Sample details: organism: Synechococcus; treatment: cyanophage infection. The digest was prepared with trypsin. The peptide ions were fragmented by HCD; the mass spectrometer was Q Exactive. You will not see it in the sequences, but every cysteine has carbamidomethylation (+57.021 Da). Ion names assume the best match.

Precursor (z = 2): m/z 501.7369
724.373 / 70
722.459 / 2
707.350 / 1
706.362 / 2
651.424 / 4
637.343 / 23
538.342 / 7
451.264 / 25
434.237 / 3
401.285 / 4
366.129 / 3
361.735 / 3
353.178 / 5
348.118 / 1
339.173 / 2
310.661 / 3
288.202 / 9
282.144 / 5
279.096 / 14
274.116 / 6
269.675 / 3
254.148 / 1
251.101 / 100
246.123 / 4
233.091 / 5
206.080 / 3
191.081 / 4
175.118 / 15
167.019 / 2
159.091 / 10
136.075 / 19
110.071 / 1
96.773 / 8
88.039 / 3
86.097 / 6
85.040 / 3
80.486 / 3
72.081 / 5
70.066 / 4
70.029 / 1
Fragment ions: 175.118 is y1, 288.202 is y2, 451.264 is y3, 637.343 is y4, 724.373 is y5, 279.096 is b2, 366.129 is b3, 434.237 is y3-NH3, 310.661 is y4-NH3^2+, 706.362 is y5-H2O, 707.350 is y5-NH3, 348.118 is b3-H2O, 88.039 is a1, 251.101 is a2, 246.123 is internal-SW-CO, 274.116 is internal-SW, 86.097 is imm L/I, 136.075 is imm Y, 159.091 is imm W
Suggested sequence: DYSWYLR (confidence 0.99)
Formula: C48H63N11O13
Precursor mass error: -1.4 ppm
Explained intensity: 81%
Cleavages seen: 5 of 6
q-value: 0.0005
Measured neutral mass: 1001.459 Da
Stretches of unproven order: D1-Y2